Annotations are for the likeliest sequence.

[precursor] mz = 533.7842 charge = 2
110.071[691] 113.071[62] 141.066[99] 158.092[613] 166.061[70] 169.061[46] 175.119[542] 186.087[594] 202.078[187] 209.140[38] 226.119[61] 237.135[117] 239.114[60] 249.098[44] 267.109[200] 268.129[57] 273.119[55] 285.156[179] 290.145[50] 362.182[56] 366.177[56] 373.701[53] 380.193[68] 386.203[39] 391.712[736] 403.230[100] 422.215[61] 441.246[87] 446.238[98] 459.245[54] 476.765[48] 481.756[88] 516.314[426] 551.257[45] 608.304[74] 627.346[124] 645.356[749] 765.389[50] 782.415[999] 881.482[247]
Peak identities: 175.119: y1 +R; 290.145: y2 +D; 403.230: y3 +L; 516.314: y4 +L; 645.356: y5 +E; 782.415: y6 +H; 391.712: y6²⁺; 881.482: y7 +V; 441.246: y7²⁺; 476.765: y8²⁺ +A; 186.087: b2 +NA; 285.156: b3 +V; 422.215: b4 +H; 551.257: b5 +E; 273.119: y2-NH3; 386.203: y3-NH3; 627.346: y5-H2O; 765.389: y6-NH3; 169.061: b2-NH3; 268.129: b3-NH3; 158.092: a2; 209.140: int VH-CO; 237.135: int VH; 239.114: int HE-CO; 249.098: int HE-H2O; 267.109: int HE; 362.182: int HEL-H2O; 366.177: int VHE; 380.193: int HEL; 110.071: H immonium
Best hit: NAVHELLDR
How sure: 0.99
Mods: none | Chemical formula: C45H75N15O15 | Calculated mass: 1065.5567 Da | Precursor mass error: -2.7 ppm | Matched intensity: 89% | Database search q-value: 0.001 | Order not shown by the fragments: none

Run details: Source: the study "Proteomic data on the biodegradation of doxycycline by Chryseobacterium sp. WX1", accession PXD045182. Sample source (organism): Chryseobacterium sp. P567. Sample conditions: strain: WX1; material: cells; time: 24 h; medium: doxycycline degradation medium. Digestion: trypsin. Instrument = Orbitrap Exploris 480; fragmentation = HCD.